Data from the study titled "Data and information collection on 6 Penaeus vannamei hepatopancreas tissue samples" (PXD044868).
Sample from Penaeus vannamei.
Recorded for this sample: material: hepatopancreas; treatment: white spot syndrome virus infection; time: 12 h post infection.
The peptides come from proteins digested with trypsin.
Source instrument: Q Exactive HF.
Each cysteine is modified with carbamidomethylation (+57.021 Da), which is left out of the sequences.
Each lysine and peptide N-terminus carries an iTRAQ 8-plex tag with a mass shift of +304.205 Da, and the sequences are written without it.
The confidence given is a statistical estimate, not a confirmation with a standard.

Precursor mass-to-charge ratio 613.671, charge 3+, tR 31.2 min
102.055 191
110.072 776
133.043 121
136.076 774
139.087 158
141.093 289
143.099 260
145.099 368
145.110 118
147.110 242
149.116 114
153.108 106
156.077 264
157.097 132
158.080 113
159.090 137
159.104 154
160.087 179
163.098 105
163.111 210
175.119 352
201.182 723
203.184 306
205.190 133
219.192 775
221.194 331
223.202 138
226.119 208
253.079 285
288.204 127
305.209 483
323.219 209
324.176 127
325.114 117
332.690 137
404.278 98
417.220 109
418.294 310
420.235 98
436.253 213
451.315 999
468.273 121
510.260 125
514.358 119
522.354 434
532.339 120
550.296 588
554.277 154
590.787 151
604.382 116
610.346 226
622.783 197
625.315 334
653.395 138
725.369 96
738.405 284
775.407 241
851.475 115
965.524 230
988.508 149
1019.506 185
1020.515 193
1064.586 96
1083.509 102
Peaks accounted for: {"y1": 175.119, "y3": 417.220, "y4": 554.277, "y5": 625.315, "y6": 738.405, "y7": 851.475, "y8": 965.524, "y9": 1064.586, "b1": 436.253, "b2": 550.296, "b4": 775.407, "b6": 988.508, "H immonium": 110.072}
Hits:
  MNPQVNIIAHQNR (99%)
Modifications: only the fixed ones | Molecular formula: C71[13C]7H131N26[15N]O22S | Calculated mass: 1837.9888 Da | Bond coverage: 10 of 12 | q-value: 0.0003 | Species: Penaeus vannamei | Measured neutral mass: 1837.991 Da